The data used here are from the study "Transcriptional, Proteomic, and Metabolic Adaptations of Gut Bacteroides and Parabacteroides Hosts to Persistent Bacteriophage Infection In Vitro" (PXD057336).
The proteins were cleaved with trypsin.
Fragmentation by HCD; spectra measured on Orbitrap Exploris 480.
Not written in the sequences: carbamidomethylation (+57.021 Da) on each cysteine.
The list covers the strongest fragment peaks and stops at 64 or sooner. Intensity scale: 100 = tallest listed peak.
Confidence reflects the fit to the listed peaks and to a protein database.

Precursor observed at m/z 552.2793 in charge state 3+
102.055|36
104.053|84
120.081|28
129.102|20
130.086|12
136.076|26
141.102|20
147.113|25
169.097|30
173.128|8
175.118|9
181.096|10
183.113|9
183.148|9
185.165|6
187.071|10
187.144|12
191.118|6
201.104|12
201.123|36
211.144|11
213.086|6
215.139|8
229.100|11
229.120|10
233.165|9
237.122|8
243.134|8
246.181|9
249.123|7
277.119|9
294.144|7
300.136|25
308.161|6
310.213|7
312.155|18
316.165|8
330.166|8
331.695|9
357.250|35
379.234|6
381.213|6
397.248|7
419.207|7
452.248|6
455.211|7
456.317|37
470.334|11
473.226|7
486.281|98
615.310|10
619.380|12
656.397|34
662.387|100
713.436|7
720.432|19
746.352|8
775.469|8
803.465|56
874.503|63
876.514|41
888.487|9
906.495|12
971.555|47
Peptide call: ETIEFEGETYPLVK (confident, 99%)
PTMs: none
Explained intensity: 21%
Bond coverage: 7 of 13
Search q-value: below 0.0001
Species: Bacteroides intestinalis
Measured neutral mass: 1653.816 Da
Residues whose order the peaks leave open: E1-E4, F5-E6, G7-E8, P11-L12
What each peak is: [(102.055, "a1"), (120.081, "Imm-F"), (129.102, "y1-18"), (130.086, "y1-17"), (136.076, "Imm-Y"), (147.113, "y1"), (213.086, "b2-18"), (246.181, "y2"), (455.211, "b4-18"), (456.317, "y4"), (473.226, "b4"), (619.380, "y5"), (720.432, "y6"), (888.487, "y8-18"), (906.495, "y8")]
Likely interfering peptide: MPAFGELPLK [z=2] - b2 229.100, b3 300.136, y3 357.250, y4 470.334, y6 656.397, b7 746.352, y7 803.465, y8 874.503, y9 971.555